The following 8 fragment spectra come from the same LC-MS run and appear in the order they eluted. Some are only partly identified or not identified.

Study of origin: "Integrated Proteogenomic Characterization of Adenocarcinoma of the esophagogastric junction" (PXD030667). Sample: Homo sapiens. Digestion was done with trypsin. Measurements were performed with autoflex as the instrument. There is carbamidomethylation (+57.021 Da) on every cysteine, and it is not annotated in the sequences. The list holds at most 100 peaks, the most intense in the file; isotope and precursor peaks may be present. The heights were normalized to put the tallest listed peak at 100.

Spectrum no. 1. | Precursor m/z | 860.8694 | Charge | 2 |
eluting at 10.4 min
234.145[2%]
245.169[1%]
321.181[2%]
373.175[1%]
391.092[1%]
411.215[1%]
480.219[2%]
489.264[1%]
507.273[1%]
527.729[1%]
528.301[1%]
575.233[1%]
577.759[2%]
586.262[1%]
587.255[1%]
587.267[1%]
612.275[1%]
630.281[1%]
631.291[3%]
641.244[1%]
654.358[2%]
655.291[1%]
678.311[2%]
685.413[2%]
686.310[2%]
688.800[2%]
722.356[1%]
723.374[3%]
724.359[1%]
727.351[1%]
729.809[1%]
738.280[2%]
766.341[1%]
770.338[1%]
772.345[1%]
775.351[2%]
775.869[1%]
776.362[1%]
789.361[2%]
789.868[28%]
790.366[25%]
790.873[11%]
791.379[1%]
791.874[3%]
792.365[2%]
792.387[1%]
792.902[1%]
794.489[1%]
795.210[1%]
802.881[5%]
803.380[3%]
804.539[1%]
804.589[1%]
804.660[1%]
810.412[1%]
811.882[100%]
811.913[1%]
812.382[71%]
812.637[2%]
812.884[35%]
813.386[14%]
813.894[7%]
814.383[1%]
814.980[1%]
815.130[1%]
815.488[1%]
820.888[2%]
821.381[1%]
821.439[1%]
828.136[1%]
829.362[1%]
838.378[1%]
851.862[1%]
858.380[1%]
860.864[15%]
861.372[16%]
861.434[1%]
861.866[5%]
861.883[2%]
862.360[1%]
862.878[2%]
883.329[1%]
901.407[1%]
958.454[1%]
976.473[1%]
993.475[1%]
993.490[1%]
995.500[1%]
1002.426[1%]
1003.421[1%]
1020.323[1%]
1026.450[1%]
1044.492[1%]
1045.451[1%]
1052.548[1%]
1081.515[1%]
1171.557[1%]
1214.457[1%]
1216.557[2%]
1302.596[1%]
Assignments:
y2: 234.145
y3: 321.181
y5-18: 489.264
y5: 507.273
b6-98: 630.281
y8: 722.356
b7-98: 727.351
y9-17: 792.365
prec-98^2: 811.882
prec-98^2 M+1: 812.382
prec-98^2 M+2: 812.884
prec-98^2 M+3: 813.386
prec-18^2: 851.862
prec^2: 860.864
prec^2 M+1: 861.372
prec^2 M+2: 861.866
prec^2 M+3: 862.360
b9-98: 901.407
y11-17: 976.473
y11: 993.475
b11-98: 1045.451
b12: 1214.457
b14-98: 1302.596
Proposed peptide: TSRDTS(ph)PSSGSAVSSSK, tentative; or TSRDT(ph)SPSSGSAVSSSK, speculative; or T(ph)SRDTSPSSGSAVSSSK, speculative; or TS(ph)RDTSPSSGSAVSSSK, speculative
Localization is not certain.
Protein: Periphilin-1 (PPHLN1, Q8NEY8)
Taxon: Homo sapiens
Precursor neutral mass: 1719.724 Da

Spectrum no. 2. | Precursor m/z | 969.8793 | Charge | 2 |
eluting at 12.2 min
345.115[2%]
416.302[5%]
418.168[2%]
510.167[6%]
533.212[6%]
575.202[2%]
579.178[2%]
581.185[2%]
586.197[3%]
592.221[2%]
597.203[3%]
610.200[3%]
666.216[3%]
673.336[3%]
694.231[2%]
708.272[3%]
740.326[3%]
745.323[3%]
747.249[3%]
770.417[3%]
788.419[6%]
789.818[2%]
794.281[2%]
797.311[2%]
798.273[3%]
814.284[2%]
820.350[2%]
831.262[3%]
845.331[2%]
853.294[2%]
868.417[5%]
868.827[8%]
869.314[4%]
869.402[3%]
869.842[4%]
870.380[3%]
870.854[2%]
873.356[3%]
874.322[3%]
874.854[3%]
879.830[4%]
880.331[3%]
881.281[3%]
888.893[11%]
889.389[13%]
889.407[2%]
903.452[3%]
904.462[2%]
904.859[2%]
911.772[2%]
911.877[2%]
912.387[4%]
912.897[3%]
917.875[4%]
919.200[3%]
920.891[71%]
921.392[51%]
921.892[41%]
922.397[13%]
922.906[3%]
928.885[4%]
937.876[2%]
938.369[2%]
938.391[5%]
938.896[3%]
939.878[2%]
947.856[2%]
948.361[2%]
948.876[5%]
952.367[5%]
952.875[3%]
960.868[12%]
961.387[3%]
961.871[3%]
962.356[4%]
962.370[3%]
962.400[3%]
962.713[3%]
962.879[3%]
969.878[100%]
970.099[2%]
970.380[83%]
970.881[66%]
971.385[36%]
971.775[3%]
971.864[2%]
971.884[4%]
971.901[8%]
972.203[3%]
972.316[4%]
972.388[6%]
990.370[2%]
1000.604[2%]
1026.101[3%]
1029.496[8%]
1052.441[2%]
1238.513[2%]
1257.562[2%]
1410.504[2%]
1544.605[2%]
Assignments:
b3-18: 345.115
y3: 416.302
b4: 510.167
b5-18: 579.178
b5: 597.203
b6-18: 666.216
y6-18: 770.417
y6: 788.419
b7-18: 794.281
y14^2: 868.827
b8: 869.314
y15-98^2: 870.380
b15-17^2: 874.322
y7: 903.452
y7 M+1: 904.462
prec-98^2: 920.891
prec-98^2 M+1: 921.392
prec-98^2 M+2: 921.892
prec-98^2 M+3: 922.397
prec-64^2: 937.876
prec-18^2: 960.868
prec-17^2: 961.387
prec^2: 969.878
prec^2 M+1: 970.380
prec^2 M+2: 970.881
prec^2 M+3: 971.385
b9-64: 972.316
y9-98: 1029.496
y8-18: 1052.441
y10-17: 1238.513
Proposed peptide: TTCM(ox)SSQGS(ph)DDEQIKR, good
Modified residues: oxidation on M4 and phosphorylation on S9
Mass error: -2.9 ppm
Bond coverage: 7 of 15
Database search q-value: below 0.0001
Protein: Septin-10 (SEPTIN10, Q9P0V9)
Taxon: Homo sapiens
Precursor neutral mass: 1937.744 Da
Residues whose order the peaks leave open: C3-M4, S6-G8, D11-Q13, I14-R16

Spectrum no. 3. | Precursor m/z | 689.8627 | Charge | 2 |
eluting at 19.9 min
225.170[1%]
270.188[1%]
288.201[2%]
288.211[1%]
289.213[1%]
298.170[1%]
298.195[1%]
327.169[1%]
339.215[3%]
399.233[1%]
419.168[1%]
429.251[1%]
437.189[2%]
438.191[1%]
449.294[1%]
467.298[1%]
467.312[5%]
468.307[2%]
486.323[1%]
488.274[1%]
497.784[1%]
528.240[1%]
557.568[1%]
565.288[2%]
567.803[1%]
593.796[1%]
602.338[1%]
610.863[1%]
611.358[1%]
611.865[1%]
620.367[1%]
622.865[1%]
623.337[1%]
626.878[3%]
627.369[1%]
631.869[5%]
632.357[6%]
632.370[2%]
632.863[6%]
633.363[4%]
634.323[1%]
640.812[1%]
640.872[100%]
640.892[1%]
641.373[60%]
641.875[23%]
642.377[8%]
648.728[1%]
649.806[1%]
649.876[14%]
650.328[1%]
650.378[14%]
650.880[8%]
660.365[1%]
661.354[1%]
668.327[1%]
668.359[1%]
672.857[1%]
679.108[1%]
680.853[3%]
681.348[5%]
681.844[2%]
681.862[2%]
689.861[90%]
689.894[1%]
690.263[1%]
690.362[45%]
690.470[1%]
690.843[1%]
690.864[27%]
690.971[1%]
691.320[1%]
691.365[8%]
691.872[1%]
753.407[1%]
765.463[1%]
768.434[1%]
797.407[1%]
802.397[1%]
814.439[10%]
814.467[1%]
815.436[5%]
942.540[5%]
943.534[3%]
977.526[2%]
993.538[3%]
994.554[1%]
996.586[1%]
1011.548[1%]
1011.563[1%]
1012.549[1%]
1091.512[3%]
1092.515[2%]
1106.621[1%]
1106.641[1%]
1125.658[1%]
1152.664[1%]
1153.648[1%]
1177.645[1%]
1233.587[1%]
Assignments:
b2: 270.188
y2: 288.201
b3-98: 339.215
y3-18: 399.233
b3: 437.189
b3 M+1: 438.191
b4-98: 467.312
y4: 488.274
b4: 565.288
b11-18^2: 593.796
prec-98^2: 640.872
prec-98^2 M+1: 641.373
prec-98^2 M+2: 641.875
prec-98^2 M+3: 642.377
y6: 660.365
prec-18^2: 680.853
prec-17^2: 681.348
prec-17^2 M+1: 681.844
prec^2: 689.861
prec^2 M+1: 690.362
prec^2 M+2: 690.864
prec^2 M+3: 691.365
y8-17: 797.407
b7-18: 802.397
y8: 814.439
y8 M+1: 815.436
y9: 942.540
b10-98: 993.538
y10-98: 1011.563
b10: 1091.512
b10 M+1: 1092.515
b11-98: 1106.621
Proposed peptide: RLS(ph)KPGTAAELR, good
Modified residues: phosphorylation on S3
Mass error: -1.5 ppm
Bond coverage: 6 of 11
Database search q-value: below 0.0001
Protein: Dedicator of cytokinesis protein 11 (DOCK11, Q5JSL3)
Taxon: Homo sapiens
Precursor neutral mass: 1377.711 Da
Residues whose order the peaks leave open: R1-L2, P5-G6, T7-A8, A9-E10, L11-R12

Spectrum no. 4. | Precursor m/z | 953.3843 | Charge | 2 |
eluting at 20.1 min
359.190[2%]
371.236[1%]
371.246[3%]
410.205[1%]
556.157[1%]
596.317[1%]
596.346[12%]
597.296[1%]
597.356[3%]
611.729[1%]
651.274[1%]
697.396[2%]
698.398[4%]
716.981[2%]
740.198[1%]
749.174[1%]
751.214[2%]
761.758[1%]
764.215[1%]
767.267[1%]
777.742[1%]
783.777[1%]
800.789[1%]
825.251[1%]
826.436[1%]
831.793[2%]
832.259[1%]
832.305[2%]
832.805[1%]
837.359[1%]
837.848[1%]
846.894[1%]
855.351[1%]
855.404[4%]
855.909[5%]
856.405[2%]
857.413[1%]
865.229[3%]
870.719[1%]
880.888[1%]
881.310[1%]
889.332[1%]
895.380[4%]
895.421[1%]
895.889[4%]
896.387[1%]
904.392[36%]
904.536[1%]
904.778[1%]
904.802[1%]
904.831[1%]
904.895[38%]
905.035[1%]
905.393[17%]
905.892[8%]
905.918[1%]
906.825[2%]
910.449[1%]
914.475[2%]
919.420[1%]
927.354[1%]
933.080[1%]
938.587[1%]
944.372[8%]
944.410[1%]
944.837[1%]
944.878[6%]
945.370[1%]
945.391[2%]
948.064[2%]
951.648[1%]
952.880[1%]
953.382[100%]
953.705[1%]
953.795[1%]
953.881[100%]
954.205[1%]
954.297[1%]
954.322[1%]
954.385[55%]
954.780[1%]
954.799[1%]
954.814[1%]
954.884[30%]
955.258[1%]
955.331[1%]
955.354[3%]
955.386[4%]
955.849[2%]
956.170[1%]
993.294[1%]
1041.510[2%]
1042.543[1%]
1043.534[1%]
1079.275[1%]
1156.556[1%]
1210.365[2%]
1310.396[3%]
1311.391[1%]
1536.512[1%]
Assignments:
b3: 359.190
y3: 371.236
y6: 596.346
y7: 697.396
b7-98: 767.267
y8: 826.436
b7: 865.229
y16^2: 889.332
prec-98^2: 904.392
prec-18^2: 944.372
prec-18^2 M+1: 944.878
prec^2: 953.382
prec^2 M+1: 953.881
b8: 993.294
y10: 1041.510
y11: 1156.556
b11: 1310.396
b11 M+1: 1311.391
Proposed peptide: KTES(ph)GS(ph)DQSETPGAPVR, good
Modified residues: phosphorylation on S4 and phosphorylation on S6
Mass error: -0.7 ppm
Bond coverage: 9 of 16
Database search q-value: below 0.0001
Protein: Oxysterol-binding protein-related protein 5 (OSBPL5, Q9H0X9)
Taxon: Homo sapiens
Precursor neutral mass: 1904.754 Da
Residues whose order the peaks leave open: T2-E3, S4-S6, P12-A14, P15-R17

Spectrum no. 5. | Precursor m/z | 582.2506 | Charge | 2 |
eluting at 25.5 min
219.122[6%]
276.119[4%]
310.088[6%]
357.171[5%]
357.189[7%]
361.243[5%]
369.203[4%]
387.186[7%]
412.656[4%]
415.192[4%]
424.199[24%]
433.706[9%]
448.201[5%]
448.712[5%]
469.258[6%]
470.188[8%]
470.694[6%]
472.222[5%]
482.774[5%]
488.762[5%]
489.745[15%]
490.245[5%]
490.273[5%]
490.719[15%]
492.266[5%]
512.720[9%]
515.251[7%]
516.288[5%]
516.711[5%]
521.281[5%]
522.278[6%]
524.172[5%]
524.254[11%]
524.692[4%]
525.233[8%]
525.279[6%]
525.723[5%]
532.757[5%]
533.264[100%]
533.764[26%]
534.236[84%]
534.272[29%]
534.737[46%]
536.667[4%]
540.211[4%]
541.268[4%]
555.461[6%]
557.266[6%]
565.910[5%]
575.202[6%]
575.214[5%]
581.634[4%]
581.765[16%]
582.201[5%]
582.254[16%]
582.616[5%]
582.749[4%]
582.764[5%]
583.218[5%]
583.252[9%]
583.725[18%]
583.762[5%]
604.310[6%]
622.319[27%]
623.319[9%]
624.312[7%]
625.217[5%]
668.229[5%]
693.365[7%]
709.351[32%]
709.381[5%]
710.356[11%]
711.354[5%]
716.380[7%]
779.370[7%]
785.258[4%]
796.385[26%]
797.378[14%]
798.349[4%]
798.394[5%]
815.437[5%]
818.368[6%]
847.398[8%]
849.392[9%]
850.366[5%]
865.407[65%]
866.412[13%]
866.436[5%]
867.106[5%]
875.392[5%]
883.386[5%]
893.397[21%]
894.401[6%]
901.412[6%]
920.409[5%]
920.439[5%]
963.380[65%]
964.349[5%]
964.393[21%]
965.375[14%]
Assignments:
int(SST): 276.119
y3: 361.243
y9-98^2: 489.745
y9-98^2 M+1: 490.245
b5-18: 524.172
prec-98^2: 533.264
prec-98^2 M+1: 533.764
prec^2: 582.254
y5-18: 604.310
y5: 622.319
y5 M+1: 623.319
b6-18: 625.217
y6: 709.351
y6 M+1: 710.356
y6 M+2: 711.354
b7-18: 785.258
y7: 796.385
b8-98: 818.368
y8-98: 865.407
y8-98 M+1: 866.412
y8: 963.380
Proposed peptide: SLS(ph)SSTCITK, firm
Modified residues: phosphorylation on S3
Mass error: -6.4 ppm
Bond coverage: 5 of 9
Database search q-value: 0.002
Protein: Pro-interleukin-16 (IL16, Q14005)
Taxon: Homo sapiens
Precursor neutral mass: 1162.487 Da
Residues whose order the peaks leave open: S1-L2, T6-C7, I8-K10

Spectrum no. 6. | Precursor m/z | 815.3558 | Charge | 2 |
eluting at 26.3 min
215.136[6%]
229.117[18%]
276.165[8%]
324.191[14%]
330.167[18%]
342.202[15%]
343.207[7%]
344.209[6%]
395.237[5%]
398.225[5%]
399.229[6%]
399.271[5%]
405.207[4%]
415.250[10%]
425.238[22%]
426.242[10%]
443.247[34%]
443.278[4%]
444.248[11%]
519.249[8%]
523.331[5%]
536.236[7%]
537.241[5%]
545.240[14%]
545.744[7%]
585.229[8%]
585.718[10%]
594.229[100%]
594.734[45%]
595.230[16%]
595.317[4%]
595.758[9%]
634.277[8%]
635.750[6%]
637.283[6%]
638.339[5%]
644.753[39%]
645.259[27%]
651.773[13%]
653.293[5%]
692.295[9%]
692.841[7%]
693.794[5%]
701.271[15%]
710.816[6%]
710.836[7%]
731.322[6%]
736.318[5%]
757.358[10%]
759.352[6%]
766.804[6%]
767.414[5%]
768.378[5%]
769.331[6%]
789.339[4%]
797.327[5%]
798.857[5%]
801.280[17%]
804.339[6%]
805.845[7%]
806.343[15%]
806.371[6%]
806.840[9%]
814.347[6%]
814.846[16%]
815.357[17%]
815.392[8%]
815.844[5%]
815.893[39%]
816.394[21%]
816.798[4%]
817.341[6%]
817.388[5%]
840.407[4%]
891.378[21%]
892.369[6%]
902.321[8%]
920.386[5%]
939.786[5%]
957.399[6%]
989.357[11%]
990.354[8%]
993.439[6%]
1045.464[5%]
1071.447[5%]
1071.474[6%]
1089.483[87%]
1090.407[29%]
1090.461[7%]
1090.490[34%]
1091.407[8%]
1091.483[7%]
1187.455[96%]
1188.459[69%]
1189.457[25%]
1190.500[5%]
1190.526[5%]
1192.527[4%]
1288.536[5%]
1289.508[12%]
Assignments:
int(LT): 215.136
b2: 229.117
y2: 276.165
b3-18: 324.191
b3: 342.202
b3 M+1: 343.207
y3: 405.207
a4: 415.250
b4-18: 425.238
b4-18 M+1: 426.242
b4: 443.247
b4 M+1: 444.248
y4: 519.249
y10-98^2: 545.240
y10-98^2 M+1: 545.744
y10-18^2: 585.229
y10-17^2: 585.718
y10^2: 594.229
y10^2 M+1: 594.734
y11-98^2: 595.758
y5: 634.277
y11-18^2: 635.750
y11^2: 644.753
y11^2 M+1: 645.259
y12-18^2: 692.295
y6: 801.280
y7-98: 804.339
prec-18^2: 806.343
prec-18^2 M+1: 806.840
y8-98: 891.378
y7: 902.321
y8: 989.357
y8 M+1: 990.354
y10-98: 1089.483
y9: 1090.407
y10-98 M+1: 1090.490
y9 M+1: 1091.407
y10: 1187.455
y10 M+1: 1188.459
y10 M+2: 1189.457
y11-98: 1190.526
Proposed peptide: EVLTPTSTS(ph)DNETR, good; or EVLTPTST(ph)SDNETR, speculative
Localization is not certain.
Modified residues: phosphorylation on S9
Mass error: +2.4 ppm
Bond coverage: 11 of 13
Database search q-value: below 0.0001
Protein: Ubiquitin carboxyl-terminal hydrolase 34 (USP34, Q70CQ2)
Taxon: Homo sapiens
Precursor neutral mass: 1628.697 Da
Residues whose order the peaks leave open: E1-V2, T13-R14

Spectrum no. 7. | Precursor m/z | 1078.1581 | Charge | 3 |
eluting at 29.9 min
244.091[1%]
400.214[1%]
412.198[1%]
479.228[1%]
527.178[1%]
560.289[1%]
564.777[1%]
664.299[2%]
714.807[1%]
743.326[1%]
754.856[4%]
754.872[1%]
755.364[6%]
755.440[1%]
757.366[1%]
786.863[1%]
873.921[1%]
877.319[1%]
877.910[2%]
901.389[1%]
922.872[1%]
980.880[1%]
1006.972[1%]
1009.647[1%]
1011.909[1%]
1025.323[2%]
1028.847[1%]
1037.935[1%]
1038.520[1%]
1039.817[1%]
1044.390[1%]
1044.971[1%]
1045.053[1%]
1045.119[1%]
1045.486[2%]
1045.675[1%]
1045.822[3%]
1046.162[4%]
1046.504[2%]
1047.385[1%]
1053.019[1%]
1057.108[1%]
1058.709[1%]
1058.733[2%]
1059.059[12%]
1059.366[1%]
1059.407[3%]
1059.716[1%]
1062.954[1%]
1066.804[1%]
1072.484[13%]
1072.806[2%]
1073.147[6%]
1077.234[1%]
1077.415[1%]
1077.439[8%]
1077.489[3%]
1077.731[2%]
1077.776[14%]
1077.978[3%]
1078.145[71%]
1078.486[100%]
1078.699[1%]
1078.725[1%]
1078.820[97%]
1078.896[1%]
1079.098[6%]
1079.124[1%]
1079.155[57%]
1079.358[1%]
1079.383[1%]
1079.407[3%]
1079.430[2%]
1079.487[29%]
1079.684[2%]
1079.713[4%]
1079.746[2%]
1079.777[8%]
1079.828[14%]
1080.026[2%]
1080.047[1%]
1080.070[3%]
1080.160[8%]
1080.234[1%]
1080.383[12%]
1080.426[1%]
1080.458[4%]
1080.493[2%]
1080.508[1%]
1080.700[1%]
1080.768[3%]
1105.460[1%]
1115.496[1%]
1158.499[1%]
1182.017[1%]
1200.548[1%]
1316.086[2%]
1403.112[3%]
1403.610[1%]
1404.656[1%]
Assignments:
b2: 244.091
b8-17: 743.326
y13^2: 754.856
y13^2 M+1: 755.364
prec-98^3: 1045.486
prec-98^3 M+1: 1045.822
prec-98^3 M+2: 1046.162
prec-98^3 M+3: 1046.504
prec-17^3: 1072.484
prec^3: 1078.145
prec^3 M+1: 1078.486
prec^3 M+2: 1078.820
b21^2: 1158.499
y22^2: 1316.086
y24^2: 1403.112
y24^2 M+1: 1403.610
Proposed peptide: ENALSSGTLQEEQRT(ph)PPPGQDTQQFHEK, tentative; or ENALSSGT(ph)LQEEQRTPPPGQDTQQFHEK, speculative
Localization is not certain.
Precursor neutral mass: 3231.452 Da

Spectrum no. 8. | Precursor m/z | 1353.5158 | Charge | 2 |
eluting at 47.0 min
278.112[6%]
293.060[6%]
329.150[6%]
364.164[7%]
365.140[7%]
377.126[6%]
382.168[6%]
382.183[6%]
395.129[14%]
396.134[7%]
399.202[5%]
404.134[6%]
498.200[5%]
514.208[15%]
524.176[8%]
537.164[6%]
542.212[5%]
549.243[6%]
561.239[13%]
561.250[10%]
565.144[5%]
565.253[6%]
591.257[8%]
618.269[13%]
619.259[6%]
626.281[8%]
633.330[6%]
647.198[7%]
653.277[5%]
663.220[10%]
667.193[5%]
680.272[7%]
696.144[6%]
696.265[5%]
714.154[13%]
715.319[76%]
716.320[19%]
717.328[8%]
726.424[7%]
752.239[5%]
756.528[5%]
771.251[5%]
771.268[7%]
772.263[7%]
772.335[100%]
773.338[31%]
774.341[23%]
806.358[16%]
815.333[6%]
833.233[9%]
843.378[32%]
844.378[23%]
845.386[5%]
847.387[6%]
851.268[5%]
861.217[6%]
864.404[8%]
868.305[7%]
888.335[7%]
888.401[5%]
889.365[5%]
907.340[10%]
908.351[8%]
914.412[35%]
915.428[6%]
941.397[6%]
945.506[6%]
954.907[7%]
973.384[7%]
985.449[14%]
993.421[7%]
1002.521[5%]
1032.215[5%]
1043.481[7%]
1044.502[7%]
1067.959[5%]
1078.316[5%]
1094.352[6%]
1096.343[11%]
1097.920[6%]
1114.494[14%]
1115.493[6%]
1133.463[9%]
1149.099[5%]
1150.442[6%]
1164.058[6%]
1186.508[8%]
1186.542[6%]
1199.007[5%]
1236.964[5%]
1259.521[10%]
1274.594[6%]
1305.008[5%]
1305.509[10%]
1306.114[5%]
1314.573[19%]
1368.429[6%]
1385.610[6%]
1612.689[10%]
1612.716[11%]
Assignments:
b3-18: 364.164
b3: 382.183
a4: 514.208
b4: 542.212
y4: 561.250
y5: 618.269
int(PEPEAE): 653.277
y6: 715.319
y6 M+1: 716.320
y6 M+2: 717.328
b6-98: 771.251
y7: 772.335
y7 M+1: 773.338
y7 M+2: 774.341
y16^2: 806.358
y8: 843.378
y8 M+1: 844.378
y8 M+2: 845.386
b7-98: 868.305
y9: 914.412
y10: 985.449
y11: 1114.494
y11 M+1: 1115.493
y13: 1314.573
y14: 1385.610
Proposed peptide: FSFCCS(ph)PEPEAEAEAAAGPGPCER, firm
Modified residues: phosphorylation on S6
Mass error: -2.3 ppm
Bond coverage: 13 of 23
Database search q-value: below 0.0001
Protein: Sequestosome-1 (SQSTM1, Q13501)
Taxon: Homo sapiens
Precursor neutral mass: 2705.017 Da
Residues whose order the peaks leave open: F1-F3, C5-E8, P9-E10, E12-A13, P21-R24